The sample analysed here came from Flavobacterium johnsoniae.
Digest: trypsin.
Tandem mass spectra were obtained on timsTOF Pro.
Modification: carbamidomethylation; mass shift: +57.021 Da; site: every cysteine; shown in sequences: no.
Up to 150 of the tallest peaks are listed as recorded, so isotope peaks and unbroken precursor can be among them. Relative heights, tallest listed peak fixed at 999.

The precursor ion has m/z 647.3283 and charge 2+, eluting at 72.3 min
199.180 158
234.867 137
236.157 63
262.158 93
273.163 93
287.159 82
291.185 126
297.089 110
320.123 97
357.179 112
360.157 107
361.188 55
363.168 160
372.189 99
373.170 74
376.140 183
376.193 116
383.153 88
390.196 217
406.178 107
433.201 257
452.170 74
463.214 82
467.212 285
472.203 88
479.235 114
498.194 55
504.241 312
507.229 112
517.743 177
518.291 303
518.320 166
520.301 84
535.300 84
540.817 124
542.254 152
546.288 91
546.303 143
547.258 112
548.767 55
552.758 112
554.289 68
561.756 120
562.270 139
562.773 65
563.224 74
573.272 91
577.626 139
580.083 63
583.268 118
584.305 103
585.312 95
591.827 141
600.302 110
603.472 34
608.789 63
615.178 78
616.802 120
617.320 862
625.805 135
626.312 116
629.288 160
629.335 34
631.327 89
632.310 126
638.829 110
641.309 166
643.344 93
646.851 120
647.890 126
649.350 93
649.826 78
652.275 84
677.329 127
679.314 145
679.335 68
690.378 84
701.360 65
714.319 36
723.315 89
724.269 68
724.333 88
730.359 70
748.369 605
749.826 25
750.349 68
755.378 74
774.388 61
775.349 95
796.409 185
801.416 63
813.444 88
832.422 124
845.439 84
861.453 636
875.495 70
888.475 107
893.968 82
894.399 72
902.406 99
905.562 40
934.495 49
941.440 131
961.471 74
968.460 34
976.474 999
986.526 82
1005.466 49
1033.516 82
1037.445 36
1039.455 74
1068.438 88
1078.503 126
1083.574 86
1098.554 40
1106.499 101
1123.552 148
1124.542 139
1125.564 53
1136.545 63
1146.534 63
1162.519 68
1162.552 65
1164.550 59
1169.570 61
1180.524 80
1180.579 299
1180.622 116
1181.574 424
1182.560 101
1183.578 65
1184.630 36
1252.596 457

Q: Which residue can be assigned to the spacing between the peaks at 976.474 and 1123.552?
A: Difference 147.078, in line with phenylalanine (F) (residue mass 147.068).

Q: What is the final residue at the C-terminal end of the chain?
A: Lysine, K.

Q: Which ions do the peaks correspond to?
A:
* 390.196 = y(3) +ENK
* 504.241 = y(4) +N
* 617.320 = y(5) +L
* 748.369 = y(6) +M
* 861.453 = y(7) +L
* 976.474 = y(8) +D
* 1123.552 = y(9) +F
* 562.270 = y(9)^2+
* 1180.579 = y(10) +G
* 433.201 = b(4)
* 546.288 = b(5) +L
* 677.329 = b(6) +M
* 1033.516 = b(9) +LNE
* 372.189 = y(3)-H2O
* 373.170 = y(3)-NH3
* 600.302 = y(5)-NH3
* 730.359 = y(6)-H2O
* 1106.499 = y(9)-NH3
* 1162.552 = y(10)-H2O
* 320.123 = internal-GFD
* 357.179 = internal-LNE
* 360.157 = internal-DLM
* 507.229 = internal-FDLM
* 562.773 = y(9)^2+ 13C
* 1181.574 = y(10) 13C

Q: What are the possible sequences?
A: IGFDLMLNENK
Probability: 99%

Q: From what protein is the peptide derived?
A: Phosphoesterase (BKM63_09105, A0A1J7BWF8), residues 263 to 273 (other genes whose proteins hold it: 1).

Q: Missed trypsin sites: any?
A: Count: 0.

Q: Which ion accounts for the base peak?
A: m/z 976.474 corresponds to y(8), i.e. the last 8 residues (DLMLNENK), charge 1+.